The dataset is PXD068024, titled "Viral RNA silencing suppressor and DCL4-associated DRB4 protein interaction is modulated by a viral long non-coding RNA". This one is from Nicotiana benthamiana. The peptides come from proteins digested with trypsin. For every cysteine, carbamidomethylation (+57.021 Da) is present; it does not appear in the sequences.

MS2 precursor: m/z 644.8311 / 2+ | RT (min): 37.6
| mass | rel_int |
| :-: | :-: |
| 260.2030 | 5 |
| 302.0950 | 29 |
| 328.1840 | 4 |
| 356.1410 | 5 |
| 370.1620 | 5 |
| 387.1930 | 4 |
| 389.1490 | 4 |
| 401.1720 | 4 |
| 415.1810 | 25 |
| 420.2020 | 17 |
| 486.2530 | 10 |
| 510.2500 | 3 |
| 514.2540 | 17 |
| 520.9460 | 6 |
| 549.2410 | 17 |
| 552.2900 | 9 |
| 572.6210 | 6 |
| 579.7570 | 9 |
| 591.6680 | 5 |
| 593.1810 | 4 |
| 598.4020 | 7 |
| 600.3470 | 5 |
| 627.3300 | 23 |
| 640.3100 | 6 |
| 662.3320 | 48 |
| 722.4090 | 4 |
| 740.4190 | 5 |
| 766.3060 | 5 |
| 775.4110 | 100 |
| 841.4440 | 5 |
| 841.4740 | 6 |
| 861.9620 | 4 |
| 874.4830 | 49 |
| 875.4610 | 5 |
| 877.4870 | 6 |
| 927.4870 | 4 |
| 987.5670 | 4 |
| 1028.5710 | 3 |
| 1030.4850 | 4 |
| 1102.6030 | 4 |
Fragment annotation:
y4 420.20
y5 549.24
y6 662.33
y7 775.41
y8 874.48
y9 987.57
y10 1102.60
b3 302.10
b4 415.18
b5 514.25
b6 627.33
b7 740.42
b7-H2O 722.41
a5 486.25
internal-DLV 328.18
Plausible peptides: {"DADLVILEGMGR": "99%"}
Error: -1.3 ppm; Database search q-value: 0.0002; Precursor neutral mass: 1287.648 Da; Residues the ladder does not order: D1-A2, G9-R12